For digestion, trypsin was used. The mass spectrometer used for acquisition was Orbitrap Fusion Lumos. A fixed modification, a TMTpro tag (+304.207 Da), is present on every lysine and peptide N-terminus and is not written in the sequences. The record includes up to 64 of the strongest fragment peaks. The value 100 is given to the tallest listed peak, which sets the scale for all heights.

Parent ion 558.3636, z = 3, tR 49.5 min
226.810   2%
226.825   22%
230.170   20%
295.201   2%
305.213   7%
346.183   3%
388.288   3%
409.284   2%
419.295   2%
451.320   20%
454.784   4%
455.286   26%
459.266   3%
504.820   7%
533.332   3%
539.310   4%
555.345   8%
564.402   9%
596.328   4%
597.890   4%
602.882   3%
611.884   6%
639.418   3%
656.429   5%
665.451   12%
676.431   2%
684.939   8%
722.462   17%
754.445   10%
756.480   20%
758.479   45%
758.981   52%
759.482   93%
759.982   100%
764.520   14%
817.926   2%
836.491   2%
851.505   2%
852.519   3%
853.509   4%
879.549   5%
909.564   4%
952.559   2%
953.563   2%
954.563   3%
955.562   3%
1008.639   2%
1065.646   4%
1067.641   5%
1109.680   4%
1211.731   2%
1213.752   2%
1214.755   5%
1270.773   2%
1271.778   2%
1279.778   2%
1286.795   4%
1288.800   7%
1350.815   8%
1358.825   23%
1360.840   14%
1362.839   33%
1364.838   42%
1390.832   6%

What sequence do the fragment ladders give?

Since the precursor at m/z 558.3636 has charge 3+, its neutral mass is 1672.069 Da.

For the y series, read from the C-terminus and start from water plus a proton (19.018):
y1 451.320: +432.302 = K(+304.21)
y2 564.402: +113.082 = L/I
y3 665.451: +101.049 = T
y4 764.520: +99.069 = V
y5 879.549: +115.029 = D
Last y ion to whole peptide (MH+): 793.53 = a gap that may be G + K(+304.21), after taking off the terminal +304.21 (this step gives no order)

b-ion ladder, read starting at the N-terminus, from a single proton (1.007):
b ion 909.564: +908.557 = an unread stretch
b ion 1008.639: +99.075 = V
b ion 1109.680: +101.041 = T
Final b -> MH+ less water: 545.39 = a gap that may be K(+304.21) + L/I (this step gives no order)

Result: <gap 793.53>DVTLK, incomplete where a mass is shown. I and L are not distinguished.

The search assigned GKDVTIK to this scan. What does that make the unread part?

The gap of 793.53 is [TMTpro]-GK[TMTpro], calculated 793.531.
The whole peptide comes to 1672.070 Da, against 1672.069 measured.

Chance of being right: 98%
Peak labels:
305.213: tag ion
451.320: y1
455.286: b3++
504.820: b4++
555.345: b5++
564.402: y2
602.882: b6-H2O++
611.884: b6++
656.429: y6++
665.451: y3
764.520: y4
879.549: y5
909.564: b3
1008.639: b4
1109.680: b5